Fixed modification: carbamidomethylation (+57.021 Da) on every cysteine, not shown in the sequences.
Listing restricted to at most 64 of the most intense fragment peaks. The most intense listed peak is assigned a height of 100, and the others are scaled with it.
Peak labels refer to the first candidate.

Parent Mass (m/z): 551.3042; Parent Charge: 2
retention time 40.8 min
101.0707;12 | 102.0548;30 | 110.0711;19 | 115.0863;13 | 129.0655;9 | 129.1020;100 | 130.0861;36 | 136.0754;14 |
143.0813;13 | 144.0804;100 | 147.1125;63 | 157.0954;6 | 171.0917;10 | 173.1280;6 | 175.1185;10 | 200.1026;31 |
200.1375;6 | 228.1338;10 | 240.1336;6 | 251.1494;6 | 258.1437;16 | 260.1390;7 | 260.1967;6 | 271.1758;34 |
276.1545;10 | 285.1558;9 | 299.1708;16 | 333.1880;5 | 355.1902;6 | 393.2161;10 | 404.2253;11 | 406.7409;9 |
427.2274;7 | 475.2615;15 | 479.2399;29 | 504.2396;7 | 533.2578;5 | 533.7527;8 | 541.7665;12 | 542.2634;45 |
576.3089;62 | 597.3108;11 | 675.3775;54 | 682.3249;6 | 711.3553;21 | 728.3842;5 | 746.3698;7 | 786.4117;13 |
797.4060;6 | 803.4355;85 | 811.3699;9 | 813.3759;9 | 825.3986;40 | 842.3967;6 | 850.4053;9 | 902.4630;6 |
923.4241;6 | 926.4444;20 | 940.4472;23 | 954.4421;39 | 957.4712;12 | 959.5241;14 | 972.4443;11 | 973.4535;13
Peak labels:
y1 175.1185
y3 333.1880
y4 404.2253
y5 475.2615
y6 576.3089
y7 675.3775
y8 803.4355
y10 959.5241
b2 143.0813
b3 200.1026
b4 299.1708
b5 427.2274
y8-NH3 786.4117
y8-H2O^2 393.2161
a2 115.0863
a4 271.1758
int(AGV) 228.1338
int(GVQ) 285.1558
imm Q 101.0707
Candidate: AAGVQVTAATGR 0.99
Modifications: none
Share of listed intensity explained: 34%
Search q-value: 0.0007
Measured neutral mass: 1100.594 Da

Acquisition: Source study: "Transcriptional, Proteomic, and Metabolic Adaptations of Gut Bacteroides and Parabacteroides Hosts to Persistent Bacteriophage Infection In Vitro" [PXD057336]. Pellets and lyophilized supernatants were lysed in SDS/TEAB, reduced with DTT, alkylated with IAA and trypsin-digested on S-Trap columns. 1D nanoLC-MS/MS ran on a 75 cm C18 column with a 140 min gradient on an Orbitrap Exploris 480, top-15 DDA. Protein cleavage by trypsin. These are HCD spectra acquired on Orbitrap Exploris 480.